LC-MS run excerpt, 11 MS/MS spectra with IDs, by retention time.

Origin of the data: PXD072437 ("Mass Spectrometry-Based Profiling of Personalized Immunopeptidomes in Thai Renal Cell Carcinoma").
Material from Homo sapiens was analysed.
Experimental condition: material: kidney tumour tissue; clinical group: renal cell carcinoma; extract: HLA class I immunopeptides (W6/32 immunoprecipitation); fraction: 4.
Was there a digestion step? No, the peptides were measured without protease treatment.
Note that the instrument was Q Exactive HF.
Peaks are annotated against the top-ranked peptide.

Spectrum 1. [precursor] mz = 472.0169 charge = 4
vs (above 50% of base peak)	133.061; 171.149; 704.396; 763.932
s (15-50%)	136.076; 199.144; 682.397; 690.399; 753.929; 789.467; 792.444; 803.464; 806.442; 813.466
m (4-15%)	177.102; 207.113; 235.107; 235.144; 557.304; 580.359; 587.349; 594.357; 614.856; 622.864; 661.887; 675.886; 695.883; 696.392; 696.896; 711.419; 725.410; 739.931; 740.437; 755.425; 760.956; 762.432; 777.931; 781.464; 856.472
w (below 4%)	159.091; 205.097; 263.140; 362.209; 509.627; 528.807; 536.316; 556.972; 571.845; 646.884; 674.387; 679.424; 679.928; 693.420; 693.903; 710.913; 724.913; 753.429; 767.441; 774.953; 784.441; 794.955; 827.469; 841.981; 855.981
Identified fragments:
y2: 133.061
y14++: 762.432
b2: 199.144
b3: 362.209
b12++: 693.420
b13++: 774.953
b14++: 803.464
b14-NH3++: 794.955
a2: 171.149
Imm-Y: 136.076
What it could be:
  VVYALKRQGRTLYGFGG | 90%
Precursor mass error: +0.8 ppm
Backbone bonds with an ion: 6 of 16
Protein: Histone H4 (H4C1, P62805)

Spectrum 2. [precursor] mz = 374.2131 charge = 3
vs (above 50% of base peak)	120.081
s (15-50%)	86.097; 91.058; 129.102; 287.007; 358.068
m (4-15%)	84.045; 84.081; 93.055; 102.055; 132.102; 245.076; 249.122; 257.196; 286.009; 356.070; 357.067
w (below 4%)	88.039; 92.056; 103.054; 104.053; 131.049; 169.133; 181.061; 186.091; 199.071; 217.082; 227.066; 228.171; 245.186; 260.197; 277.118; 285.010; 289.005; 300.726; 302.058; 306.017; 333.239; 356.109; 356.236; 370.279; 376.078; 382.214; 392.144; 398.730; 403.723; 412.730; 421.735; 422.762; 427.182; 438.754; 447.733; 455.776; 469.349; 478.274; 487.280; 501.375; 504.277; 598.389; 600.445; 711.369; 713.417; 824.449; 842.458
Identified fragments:
y1: 132.102
y2: 245.186
y4: 501.375
y5: 600.445
y5++: 300.726
y7++: 422.762
y8++: 487.280
b2: 277.118
b3: 392.144
y8-H2O++: 478.274
a2: 249.122
internal ED-CO: 217.082
internal ED-H2O: 227.066
internal VK: 228.171
internal ED: 245.076
internal KK: 257.196
internal KKL: 370.279
internal VKKL: 469.349
Imm-E-H2O: 84.045
Imm-K-NH3: 84.081
Imm-L/I: 86.097
Imm-D: 88.039
Imm-E: 102.055
Imm-F: 120.081
What it could be:
  FEDEVKKLL | 99%
Precursor mass error: -0.1 ppm
Backbone bonds with an ion: 7 of 8
Protein: eIF5-mimic protein 2 (BZW1, Q7L1Q6)

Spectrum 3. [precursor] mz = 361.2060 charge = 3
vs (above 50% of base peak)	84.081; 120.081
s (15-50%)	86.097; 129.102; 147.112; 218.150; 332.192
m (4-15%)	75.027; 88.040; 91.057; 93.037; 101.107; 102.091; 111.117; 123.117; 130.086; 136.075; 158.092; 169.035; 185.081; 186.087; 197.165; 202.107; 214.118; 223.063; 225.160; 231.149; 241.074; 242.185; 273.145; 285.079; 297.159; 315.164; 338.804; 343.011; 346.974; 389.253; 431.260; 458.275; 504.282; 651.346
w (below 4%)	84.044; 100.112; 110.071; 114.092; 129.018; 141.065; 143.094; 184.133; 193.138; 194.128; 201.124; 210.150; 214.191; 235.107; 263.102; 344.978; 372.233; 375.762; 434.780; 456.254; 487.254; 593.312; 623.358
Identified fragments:
y1: 147.112
y2: 218.150
y3: 332.192
y4: 431.260
b2: 242.185
b3: 389.253
b4: 504.282
b5: 651.346
y1-H2O: 129.102
y1-NH3: 130.086
y2-NH3: 201.124
y3-NH3: 315.164
b2-NH3: 225.160
b4-NH3: 487.254
a1: 101.107
a2: 214.191
a5: 623.358
internal NA-CO: 158.092
internal NA: 186.087
internal VN: 214.118
internal FD-CO: 235.107
internal FD: 263.102
Imm-K-NH3: 84.081
Imm-L/I: 86.097
Imm-D: 88.040
Imm-F: 120.081
What it could be:
  KLFDFVNAK | 99%
Precursor mass error: -0.6 ppm
Backbone bonds with an ion: 7 of 8
Protein: FACT complex subunit SSRP1 (SSRP1, Q08945)

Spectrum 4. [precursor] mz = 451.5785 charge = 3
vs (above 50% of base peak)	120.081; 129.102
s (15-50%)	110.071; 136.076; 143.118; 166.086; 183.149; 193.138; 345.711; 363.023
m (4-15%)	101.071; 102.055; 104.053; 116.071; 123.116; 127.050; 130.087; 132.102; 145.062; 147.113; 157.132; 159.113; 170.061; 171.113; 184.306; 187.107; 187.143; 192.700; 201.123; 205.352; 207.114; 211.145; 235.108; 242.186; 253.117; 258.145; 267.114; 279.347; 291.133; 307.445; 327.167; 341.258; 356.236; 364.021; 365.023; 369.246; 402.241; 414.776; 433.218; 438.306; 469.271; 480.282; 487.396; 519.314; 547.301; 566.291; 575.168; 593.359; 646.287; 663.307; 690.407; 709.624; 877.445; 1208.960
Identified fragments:
y1: 166.086
y2: 253.117
y4: 480.282
y5: 593.359
y6: 690.407
y6++: 345.711
b2: 258.145
b6: 663.307
y2-H2O: 235.108
b6-NH3: 646.287
internal PIKV: 438.306
Imm-E: 102.055
Imm-F: 120.081
What it could be:
  KEFSGNPIKVSF | 99%
Precursor mass error: +0.1 ppm
Backbone bonds with an ion: 6 of 11
Protein: RNA-binding protein FUS (FUS, P35637)

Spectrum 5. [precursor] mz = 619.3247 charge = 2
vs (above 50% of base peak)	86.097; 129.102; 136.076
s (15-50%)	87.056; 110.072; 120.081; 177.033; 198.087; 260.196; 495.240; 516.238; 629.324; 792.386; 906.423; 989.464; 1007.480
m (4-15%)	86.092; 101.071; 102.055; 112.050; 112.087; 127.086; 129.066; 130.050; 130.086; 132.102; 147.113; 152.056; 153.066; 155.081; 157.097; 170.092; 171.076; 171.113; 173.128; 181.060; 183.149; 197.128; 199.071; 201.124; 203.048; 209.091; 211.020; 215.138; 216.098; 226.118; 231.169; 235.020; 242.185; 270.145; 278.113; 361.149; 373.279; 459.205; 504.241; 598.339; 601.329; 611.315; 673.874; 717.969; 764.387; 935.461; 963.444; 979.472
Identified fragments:
y1: 132.102
y2: 231.169
b4: 516.238
b5: 629.324
b6: 792.386
b7: 906.423
b8: 1007.480
b8++: 504.241
y8-NH3: 935.461
b5-H2O: 611.315
b8-H2O: 989.464
b8-H2O++: 495.240
a5: 601.329
a6: 764.387
internal TV-CO: 173.128
internal NT-H2O: 198.087
internal TV: 201.124
internal NT: 216.098
internal YN: 278.113
Imm-L/I: 86.097
Imm-N: 87.056
Imm-E: 102.055
Imm-R-NH3: 112.087
Imm-Y: 136.076
What it could be:
  RETEIYNTVL | 99%
Precursor mass error: -0.1 ppm
Backbone bonds with an ion: 6 of 9
Protein: Activin receptor type-1-like (ACVRL1, P37023)

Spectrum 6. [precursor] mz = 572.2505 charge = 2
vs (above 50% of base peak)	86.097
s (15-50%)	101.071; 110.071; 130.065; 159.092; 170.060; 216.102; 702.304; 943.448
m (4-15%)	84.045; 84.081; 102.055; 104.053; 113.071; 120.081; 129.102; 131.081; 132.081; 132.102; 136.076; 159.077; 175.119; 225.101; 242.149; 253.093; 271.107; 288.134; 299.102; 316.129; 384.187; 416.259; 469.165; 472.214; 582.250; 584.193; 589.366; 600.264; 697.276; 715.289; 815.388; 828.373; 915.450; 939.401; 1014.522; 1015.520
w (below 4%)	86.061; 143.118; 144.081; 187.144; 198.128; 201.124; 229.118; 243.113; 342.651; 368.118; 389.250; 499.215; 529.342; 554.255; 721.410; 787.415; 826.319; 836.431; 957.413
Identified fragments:
y1: 132.102
y3: 384.187
y4: 499.215
y5: 600.264
y6: 715.289
y7: 828.373
y8: 957.413
b2: 316.129
y2-H2O: 229.118
y5-H2O: 582.250
y6-H2O: 697.276
y8-H2O: 939.401
a2: 288.134
internal DHD: 368.118
internal DTDH: 469.165
Imm-E-H2O: 84.045
Imm-L/I: 86.097
Imm-E: 102.055
Imm-H: 110.071
Imm-W: 159.092
What it could be:
  WELDTDHDL | 99%
Precursor mass error: -1.4 ppm
Backbone bonds with an ion: 7 of 8

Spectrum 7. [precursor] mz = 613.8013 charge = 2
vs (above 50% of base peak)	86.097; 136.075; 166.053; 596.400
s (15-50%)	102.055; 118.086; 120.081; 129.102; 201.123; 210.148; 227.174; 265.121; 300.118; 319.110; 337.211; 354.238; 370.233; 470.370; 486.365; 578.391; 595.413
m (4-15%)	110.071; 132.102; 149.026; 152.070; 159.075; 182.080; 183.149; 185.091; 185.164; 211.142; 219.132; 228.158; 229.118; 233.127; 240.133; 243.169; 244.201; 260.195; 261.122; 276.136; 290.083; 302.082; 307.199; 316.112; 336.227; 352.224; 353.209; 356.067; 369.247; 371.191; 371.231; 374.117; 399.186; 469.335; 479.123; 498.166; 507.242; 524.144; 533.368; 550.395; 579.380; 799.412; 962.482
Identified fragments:
y1: 166.053
y2: 265.121
b3: 371.231
b7: 799.412
b8: 962.482
y2-CH4SO: 201.123
b2-H2O: 240.133
internal DEA: 316.112
Imm-L/I: 86.097
Imm-E: 102.055
Imm-Y: 136.075
What it could be:
  KEILDEAYVM[+15.9949] | 90%
Precursor mass error: -1.6 ppm
Backbone bonds with an ion: 4 of 9

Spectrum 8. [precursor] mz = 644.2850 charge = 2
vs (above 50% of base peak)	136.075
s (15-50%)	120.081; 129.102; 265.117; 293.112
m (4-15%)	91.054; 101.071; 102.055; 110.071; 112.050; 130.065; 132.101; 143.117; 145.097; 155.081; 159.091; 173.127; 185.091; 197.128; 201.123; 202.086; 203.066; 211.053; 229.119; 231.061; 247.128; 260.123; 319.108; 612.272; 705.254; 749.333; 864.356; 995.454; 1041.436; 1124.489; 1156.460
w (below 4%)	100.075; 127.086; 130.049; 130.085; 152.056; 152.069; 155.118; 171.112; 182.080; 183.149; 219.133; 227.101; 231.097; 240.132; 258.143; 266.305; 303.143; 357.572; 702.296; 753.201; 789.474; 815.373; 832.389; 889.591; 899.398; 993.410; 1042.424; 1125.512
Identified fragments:
y1: 132.101
y2: 247.128
y6: 832.389
y7: 995.454
y8: 1124.489
b2: 293.112
b4: 612.272
b7: 1041.436
b8: 1156.460
y2-H2O: 229.119
y6-NH3: 815.373
a2: 265.117
internal DD-CO: 203.066
internal DD: 231.061
Imm-Q: 101.071
Imm-E: 102.055
Imm-Y: 136.075
Imm-W: 159.091
What it could be:
  YEYRWQDDL | 99%
Precursor mass error: -1.0 ppm
Backbone bonds with an ion: 6 of 8
Protein: MOB kinase activator 3B (MOB3B, Q86TA1)

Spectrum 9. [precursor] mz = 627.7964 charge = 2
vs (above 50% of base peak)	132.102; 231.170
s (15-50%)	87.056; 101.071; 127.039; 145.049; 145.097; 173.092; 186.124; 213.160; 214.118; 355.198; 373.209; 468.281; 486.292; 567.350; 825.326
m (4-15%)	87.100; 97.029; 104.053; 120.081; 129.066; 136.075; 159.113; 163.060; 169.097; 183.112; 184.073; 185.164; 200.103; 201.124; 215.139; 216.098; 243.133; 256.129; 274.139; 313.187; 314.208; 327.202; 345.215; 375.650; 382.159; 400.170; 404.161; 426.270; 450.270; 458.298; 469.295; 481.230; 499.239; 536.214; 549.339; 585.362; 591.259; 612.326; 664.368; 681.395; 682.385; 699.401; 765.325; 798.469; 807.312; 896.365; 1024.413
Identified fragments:
y1: 132.102
y2: 231.170
b5: 536.214
b8: 825.326
b9: 896.365
b10: 1024.413
y2-H2O: 213.160
b8-H2O: 807.312
Imm-Q: 101.071
Imm-M: 104.053
Imm-Y: 136.075
What it could be:
  MPYSGMTGAQVI | 90%
Precursor mass error: -0.1 ppm
Backbone bonds with an ion: 5 of 11
Protein: Tyrosine-protein kinase FRK (FRK, P42685)

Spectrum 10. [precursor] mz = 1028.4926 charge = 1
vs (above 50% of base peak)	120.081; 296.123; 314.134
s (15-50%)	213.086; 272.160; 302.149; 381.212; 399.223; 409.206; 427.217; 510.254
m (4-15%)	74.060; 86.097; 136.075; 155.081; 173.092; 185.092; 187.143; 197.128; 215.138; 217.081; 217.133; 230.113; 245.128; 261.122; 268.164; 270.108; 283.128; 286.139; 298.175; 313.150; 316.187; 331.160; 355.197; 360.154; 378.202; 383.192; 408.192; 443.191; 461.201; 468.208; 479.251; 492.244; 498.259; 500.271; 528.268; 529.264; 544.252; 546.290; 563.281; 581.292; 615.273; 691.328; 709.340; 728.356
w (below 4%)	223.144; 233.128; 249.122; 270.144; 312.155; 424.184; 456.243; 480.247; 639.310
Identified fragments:
y2: 283.128
y6: 709.340
b2: 173.092
y3-H2O: 378.202
y4-H2O: 479.251
y6-H2O: 691.328
b6-H2O: 615.273
b7-H2O: 728.356
Imm-T: 74.060
Imm-L/I: 86.097
Imm-F: 120.081
Imm-Y: 136.075
What it could be:
  ATFPDTLTY | 90%
Precursor mass error: -0.9 ppm
Backbone bonds with an ion: 3 of 8
Protein: Integrin alpha-6 (ITGA6, P23229)

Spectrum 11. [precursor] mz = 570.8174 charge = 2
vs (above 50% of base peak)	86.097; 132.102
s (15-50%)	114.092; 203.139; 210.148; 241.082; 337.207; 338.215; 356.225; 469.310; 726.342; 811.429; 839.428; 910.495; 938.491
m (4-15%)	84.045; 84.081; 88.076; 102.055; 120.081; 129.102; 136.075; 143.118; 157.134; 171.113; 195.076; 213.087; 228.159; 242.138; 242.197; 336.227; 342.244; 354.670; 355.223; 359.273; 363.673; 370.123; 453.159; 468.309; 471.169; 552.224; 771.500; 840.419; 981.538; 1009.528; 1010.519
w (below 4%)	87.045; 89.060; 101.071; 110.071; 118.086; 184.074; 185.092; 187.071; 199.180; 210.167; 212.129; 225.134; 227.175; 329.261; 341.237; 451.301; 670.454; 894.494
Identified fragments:
y1: 132.102
y2: 203.139
y6: 670.454
y7: 771.500
b2: 241.082
b3: 370.123
b4: 471.169
b6: 726.342
b6++: 363.673
b7: 839.428
b8: 938.491
b9: 1009.528
y1-H2O: 114.092
b4-H2O: 453.159
b5-H2O: 552.224
b6-H2O++: 354.670
a1: 84.045
a2: 213.087
a7: 811.429
a8: 910.495
a9: 981.538
internal VA-CO: 143.118
internal VA: 171.113
Imm-L/I: 86.097
Imm-Q: 101.071
Imm-E: 102.055
What it could be:
  [-17.0265]-QEETVRIVAL | 99%
Precursor mass error: +1.4 ppm
Backbone bonds with an ion: 7 of 9